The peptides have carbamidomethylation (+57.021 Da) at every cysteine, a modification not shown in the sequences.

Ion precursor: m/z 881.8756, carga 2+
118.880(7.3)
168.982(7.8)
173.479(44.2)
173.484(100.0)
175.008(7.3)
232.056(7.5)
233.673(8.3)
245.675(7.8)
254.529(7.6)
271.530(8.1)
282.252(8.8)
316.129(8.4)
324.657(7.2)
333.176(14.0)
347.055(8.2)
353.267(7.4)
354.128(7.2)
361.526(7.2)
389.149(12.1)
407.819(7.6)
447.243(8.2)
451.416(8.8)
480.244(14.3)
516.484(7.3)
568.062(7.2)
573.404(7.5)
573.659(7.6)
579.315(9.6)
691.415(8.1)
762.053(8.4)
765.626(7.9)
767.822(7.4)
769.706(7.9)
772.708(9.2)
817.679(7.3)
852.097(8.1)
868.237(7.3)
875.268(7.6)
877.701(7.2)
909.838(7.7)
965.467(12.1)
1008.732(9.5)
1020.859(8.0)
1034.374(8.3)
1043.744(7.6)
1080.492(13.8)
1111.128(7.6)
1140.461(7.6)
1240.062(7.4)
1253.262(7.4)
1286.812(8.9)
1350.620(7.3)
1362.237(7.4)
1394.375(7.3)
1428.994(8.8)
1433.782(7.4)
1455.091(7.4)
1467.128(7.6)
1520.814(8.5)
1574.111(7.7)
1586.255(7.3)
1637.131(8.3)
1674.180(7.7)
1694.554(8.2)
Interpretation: IDCFM[Oxidation]DGNTNVFGEK
Certainty: probable
Formula: C74H111N19O27S2
Intensity explained: 13%
Bonds covered: 7 of 14
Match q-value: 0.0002
Protein's organism: Chlamydomonas reinhardtii
Precursor neutral mass: 1761.737 Da
Order taken from the database: I1-D2, F4-M5, G7-N10, G13-K15
Marked peaks:
- y3, 333.176
- b3, 389.149
- y4, 480.244
- y5, 579.315
- y13++, 767.822
- y9, 965.467
- y10, 1080.492

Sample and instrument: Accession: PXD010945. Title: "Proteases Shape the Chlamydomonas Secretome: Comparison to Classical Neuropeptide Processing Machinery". Sample from Chlamydomonas reinhardtii. Sample conditions: material: soluble secretome of mating gametes; extract: SDS-PAGE gel slice, tryptic digest. Digestion enzyme: trypsin. Peptides were fragmented with HCD and the spectra were recorded on Orbitrap Fusion.